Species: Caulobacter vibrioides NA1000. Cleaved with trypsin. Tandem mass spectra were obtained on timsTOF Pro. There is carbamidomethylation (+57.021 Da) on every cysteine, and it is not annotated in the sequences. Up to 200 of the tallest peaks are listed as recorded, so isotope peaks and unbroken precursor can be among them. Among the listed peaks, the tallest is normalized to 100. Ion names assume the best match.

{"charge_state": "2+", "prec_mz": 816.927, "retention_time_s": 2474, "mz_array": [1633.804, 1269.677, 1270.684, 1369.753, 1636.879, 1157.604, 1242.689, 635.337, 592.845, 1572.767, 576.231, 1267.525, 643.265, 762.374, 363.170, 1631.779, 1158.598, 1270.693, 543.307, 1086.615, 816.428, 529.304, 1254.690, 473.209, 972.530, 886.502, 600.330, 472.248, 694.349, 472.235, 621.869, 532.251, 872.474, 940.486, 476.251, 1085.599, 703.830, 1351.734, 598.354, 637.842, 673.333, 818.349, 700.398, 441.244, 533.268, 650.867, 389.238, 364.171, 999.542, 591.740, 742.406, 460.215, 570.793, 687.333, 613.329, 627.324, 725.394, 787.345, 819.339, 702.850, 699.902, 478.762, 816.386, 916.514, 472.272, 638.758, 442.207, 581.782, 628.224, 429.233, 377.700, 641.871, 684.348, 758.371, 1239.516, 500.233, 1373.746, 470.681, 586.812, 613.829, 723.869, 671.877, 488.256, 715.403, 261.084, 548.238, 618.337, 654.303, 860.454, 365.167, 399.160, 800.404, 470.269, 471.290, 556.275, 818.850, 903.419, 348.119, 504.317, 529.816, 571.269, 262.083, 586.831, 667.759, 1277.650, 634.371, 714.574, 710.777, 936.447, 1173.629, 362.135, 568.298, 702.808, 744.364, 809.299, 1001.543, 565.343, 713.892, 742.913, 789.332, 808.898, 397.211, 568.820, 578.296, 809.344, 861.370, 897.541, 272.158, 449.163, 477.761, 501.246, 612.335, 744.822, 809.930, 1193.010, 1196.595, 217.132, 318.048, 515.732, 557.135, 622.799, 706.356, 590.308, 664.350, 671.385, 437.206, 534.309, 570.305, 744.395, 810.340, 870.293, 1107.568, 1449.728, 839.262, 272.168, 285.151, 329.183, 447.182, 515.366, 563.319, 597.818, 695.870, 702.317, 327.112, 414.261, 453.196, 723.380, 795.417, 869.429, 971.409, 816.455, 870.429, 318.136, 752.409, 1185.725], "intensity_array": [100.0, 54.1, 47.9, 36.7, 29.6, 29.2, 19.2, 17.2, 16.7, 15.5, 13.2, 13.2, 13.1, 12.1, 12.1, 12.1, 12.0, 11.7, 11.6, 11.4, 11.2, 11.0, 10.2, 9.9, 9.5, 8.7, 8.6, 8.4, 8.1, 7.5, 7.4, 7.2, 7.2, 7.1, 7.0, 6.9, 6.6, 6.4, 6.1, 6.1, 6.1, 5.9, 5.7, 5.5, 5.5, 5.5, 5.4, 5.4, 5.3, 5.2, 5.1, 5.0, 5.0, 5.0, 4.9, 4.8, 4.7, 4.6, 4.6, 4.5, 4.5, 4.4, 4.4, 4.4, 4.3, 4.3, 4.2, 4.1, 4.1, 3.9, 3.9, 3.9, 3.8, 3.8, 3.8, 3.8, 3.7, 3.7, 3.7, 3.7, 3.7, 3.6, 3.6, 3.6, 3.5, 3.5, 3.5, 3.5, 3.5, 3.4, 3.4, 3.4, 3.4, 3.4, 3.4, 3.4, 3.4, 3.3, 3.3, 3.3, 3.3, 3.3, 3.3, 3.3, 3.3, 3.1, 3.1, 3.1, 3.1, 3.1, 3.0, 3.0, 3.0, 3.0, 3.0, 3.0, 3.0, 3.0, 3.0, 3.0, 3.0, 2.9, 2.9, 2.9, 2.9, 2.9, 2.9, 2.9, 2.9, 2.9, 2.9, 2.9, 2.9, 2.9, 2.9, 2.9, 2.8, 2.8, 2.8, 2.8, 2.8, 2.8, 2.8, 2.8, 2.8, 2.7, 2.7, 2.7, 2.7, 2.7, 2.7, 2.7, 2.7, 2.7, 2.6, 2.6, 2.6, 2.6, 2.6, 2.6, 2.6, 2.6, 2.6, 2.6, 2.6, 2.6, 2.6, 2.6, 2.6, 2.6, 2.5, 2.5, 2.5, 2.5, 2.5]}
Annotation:
y4	363.170
y5	476.251
y6	533.268
y9	762.374
b7	673.333
b11	999.542
b13	1157.604
b15	1369.753
b16^2	713.892
b17^2	742.406
y9-H2O	744.364
y14-H2O^2	618.337
b5-NH3	500.233
b13-H2O^2	570.305
b13-NH3^2	570.793
b14-NH3^2	627.324
b15-H2O	1351.734
y4 isotope	364.171
b17^2 isotope	742.913
b13 isotope	1158.598
Putative peptide: ANPPHVGVVGATGLVGGM
ID confidence: favoured, 70%
Alternatives: another sequence or form (outside chance, 30%)
Neutral mass: 1631.839 Da